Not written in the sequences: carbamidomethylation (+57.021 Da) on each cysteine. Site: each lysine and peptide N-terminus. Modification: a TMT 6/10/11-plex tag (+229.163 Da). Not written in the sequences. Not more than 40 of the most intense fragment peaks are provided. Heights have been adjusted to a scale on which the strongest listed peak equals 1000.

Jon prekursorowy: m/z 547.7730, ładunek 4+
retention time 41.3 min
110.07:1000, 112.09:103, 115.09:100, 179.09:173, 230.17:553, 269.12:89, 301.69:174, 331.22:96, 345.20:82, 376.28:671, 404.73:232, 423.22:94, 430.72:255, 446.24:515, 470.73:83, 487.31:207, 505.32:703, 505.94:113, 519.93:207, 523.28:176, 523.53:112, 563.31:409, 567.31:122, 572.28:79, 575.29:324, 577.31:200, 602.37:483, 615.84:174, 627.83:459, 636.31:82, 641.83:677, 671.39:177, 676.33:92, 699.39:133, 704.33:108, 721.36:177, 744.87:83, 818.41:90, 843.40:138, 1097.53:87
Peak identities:
m/z 376.28: y(1)
m/z 505.32: y(2)
m/z 602.37: y(3)
m/z 301.69: y(3)^2
m/z 331.22: b(1)
m/z 446.24: b(2)
m/z 575.29: b(3)
m/z 704.33: b(4)
m/z 430.72: b(5)^2
m/z 577.31: b(8)^2
m/z 641.83: b(9)^2
m/z 487.31: y(2)-H2O
m/z 671.39: y(4)-H3PO4
m/z 404.73: y(5)-H3PO4^2
m/z 567.31: y(8)-H3PO4^2
m/z 615.84: y(9)-H3PO4^2
m/z 843.40: b(5)-NH3
m/z 470.73: b(6)-NH3^2
m/z 744.87: b(11)-H3PO4^2
m/z 676.33: a(4)
m/z 523.28: precursor-H3PO4^4
m/z 423.22: int(PPVE)
m/z 110.07: Imm-H
m/z 112.09: Imm-R-NH3
m/z 230.17: whole tag
m/z 523.53: precursor-H3PO4^4 M+1
Proposed peptides: {"TDEERPPVEHS[+79.9663]PEK": "near certain, 99%"}
Elemental formula: C85[13C]8H149N22[15N]2O34P
Calculated monoisotopic mass: 2187.0615 Da
Precursor mass error: +0.6 ppm
Share of listed intensity explained: 77%
Backbone bonds with an ion: 10 of 13
Order taken from the database: P6-V8, H10-S11

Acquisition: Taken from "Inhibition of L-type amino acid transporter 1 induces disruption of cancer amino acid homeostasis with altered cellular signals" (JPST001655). The sample was taken from Homo sapiens. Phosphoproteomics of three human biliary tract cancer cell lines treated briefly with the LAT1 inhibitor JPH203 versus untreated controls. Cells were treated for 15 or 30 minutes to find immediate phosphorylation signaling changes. The sample: material: biliary tract cancer cells; strain: KKU-100; time: 30 min; extract: Fe(III)-IMAC phosphopeptide enrichment. Protein cleavage by trypsin. Acquired on Q Exactive.